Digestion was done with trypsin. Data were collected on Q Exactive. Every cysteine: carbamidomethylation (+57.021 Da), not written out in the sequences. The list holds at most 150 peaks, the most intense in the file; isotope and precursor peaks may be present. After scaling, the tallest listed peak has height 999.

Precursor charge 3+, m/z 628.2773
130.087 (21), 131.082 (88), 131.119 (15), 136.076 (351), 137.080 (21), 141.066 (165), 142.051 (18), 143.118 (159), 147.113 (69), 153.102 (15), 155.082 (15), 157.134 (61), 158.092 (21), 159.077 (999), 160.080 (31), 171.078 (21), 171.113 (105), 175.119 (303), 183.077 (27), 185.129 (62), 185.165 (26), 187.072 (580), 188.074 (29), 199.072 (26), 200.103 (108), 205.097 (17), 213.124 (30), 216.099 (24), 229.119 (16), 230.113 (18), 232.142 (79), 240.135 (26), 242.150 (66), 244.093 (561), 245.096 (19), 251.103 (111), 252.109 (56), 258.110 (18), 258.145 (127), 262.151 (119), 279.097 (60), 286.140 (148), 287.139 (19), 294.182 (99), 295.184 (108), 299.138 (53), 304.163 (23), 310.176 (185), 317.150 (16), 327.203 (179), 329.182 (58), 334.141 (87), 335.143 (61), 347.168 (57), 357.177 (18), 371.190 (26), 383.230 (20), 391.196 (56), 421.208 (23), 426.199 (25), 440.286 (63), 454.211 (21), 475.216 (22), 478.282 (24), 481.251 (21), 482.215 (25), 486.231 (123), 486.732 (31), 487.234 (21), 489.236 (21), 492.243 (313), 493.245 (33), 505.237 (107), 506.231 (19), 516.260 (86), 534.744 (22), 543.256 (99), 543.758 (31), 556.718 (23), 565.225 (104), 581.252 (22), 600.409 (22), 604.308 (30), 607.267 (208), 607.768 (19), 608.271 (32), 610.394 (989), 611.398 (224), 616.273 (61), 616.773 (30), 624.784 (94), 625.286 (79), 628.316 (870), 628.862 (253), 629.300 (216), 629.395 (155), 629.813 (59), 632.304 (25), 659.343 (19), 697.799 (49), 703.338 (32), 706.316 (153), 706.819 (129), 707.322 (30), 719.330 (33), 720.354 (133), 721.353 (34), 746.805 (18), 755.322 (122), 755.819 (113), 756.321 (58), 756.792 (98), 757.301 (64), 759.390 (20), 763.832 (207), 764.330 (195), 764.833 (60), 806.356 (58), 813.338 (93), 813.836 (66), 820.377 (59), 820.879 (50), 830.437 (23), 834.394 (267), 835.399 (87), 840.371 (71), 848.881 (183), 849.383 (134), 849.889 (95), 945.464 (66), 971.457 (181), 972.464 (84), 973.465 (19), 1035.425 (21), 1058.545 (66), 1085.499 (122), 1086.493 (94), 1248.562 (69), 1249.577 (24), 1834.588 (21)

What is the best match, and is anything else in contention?
DAGLDYYNHNIDTSER (firm, 99%)

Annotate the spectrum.
- immonium Y, 136.08
- immonium Y isotope, 137.08
- internal GL-CO, 143.12
- y1-NH3+, 158.09
- a2+, 159.08
- a2+ isotope, 160.08
- internal GL, 171.11
- y1+, 175.12
- b2+, 187.07
- b2+ isotope, 188.07
- a3+, 216.10
- internal LD, 229.12
- internal AGL, 242.15
- b3+, 244.09
- b3+ isotope, 245.10
- internal DY-CO, 251.10
- internal NH, 252.11
- internal DY, 279.10
- internal GLD, 286.14
- y2-NH3+, 287.14
- y2+, 304.16
- a4+, 329.18
- b4+, 357.18
- y3+, 391.20
- y4-NH3+, 475.22
- y8++, 486.23
- y8++ isotope, 486.73
- y8++ 2nd isotope, 487.23
- y4+, 492.24
- y4+ isotope, 493.25
- y9-NH3++, 534.74
- y9++, 543.26
- y9++ isotope, 543.76
- y5+, 607.27
- y5+ isotope, 608.27
- y10-NH3++, 616.27
- y10-NH3++ isotope, 616.77
- y10++, 624.78
- y10++ isotope, 625.29
- y11-NH3++, 697.80
- y11++, 706.32
- y11++ isotope, 706.82
- y11++ 2nd isotope, 707.32
- y6+, 720.35
- y6+ isotope, 721.35
- y12-NH3++, 755.32
- y12-NH3++ isotope, 755.82
- y12-NH3++ 2nd isotope, 756.32
- y12++, 763.83
- y12++ isotope, 764.33
- y12++ 2nd isotope, 764.83
- y13++, 820.38
- y13++ isotope, 820.88
- y7+, 834.39
- y7+ isotope, 835.40
- y14-NH3++, 840.37
- y14++, 848.88
- y14++ isotope, 849.38
- y14++ 2nd isotope, 849.89
- y8+, 971.46
- y8+ isotope, 972.46
- y8+ 2nd isotope, 973.47
- y9+, 1085.50
- y10+, 1248.56

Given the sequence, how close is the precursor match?
Theoretical m/z = 628.2783, thus error = -1.5 ppm.

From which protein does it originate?
Biotin synthase 2 (bioB2, A1B656), residues 140 to 155.

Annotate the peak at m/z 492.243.
Assignment for m/z 492.243: y4+, i.e. the last 4 residues (TSER), charge 1+.

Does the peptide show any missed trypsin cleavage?
Count: 0.